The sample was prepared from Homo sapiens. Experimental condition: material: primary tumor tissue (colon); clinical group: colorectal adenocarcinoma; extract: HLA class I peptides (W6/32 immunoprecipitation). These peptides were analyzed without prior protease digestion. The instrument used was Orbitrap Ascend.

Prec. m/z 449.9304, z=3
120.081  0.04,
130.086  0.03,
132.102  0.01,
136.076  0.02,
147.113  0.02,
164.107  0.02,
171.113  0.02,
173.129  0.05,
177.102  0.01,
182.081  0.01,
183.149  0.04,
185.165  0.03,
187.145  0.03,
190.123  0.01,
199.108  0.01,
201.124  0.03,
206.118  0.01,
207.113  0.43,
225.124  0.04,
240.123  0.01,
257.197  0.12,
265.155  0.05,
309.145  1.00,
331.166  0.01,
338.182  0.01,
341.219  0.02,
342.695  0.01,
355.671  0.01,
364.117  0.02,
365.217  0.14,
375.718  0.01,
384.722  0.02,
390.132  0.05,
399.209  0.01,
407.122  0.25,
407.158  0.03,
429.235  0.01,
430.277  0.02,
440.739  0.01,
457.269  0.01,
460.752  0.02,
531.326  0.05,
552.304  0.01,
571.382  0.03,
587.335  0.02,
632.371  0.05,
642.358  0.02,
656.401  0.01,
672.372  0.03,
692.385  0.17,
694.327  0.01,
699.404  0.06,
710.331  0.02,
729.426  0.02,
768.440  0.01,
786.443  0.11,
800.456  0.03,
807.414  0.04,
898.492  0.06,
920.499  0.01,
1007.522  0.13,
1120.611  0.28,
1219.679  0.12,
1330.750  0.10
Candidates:
  KVLSIDQRNFK [0.99]
Modified residues: none
Theoretical neutral mass: 1346.7670 Da
Precursor error: +1.7 ppm
Explained intensity: 22%
Cleavages seen: 7 of 10
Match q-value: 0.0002
Source protein: Protein archease (ZBTB8OS, Q8IWT0)
Position in protein: 112-122
Protein's organism: Homo sapiens
Peak identities:
1120.61: y9
692.39: y5
1007.52: y8
1219.68: y10
120.08: F immonium
807.41: y6
130.09: y1-NH3
460.75: y7²⁺
147.11: y1
399.21: internal-QRN
429.24: internal-LSID
656.40: b6
920.50: y7
552.30: y9-NH3²⁺
338.18: y5-NH3²⁺